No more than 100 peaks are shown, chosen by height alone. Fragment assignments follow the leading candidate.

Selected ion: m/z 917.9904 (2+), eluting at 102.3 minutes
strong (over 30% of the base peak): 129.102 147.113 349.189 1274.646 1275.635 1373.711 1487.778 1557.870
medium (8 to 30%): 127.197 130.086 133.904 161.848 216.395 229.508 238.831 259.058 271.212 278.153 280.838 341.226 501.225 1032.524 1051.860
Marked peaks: 147.113 y1, 278.153 y2, 349.189 y3, 1032.524 b9, 1274.646 b11, 1373.711 b12, 129.102 y1-H2O, 130.086 y1-NH3
Best hit: IIDRFESNGLEVIAMK
Confidence in the match: 0.90
Runners-up: -
PTMs: none
Calculated mass: 1833.9659 Da
Bond coverage: 6 of 15
From protein: Nucleoside diphosphate kinase (ndk, A0A3S3CJ94)
Precursor neutral mass: 1833.966 Da
Order not fixed by the main ion series: I1-G9, L10-E11

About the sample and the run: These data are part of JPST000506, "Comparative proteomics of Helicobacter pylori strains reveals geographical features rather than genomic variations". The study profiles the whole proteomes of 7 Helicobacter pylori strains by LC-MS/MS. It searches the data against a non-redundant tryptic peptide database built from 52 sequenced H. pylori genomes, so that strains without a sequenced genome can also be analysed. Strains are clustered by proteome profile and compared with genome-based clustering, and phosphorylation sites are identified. Recorded for this sample: organism: Helicobacter pylori. The digestion used trypsin.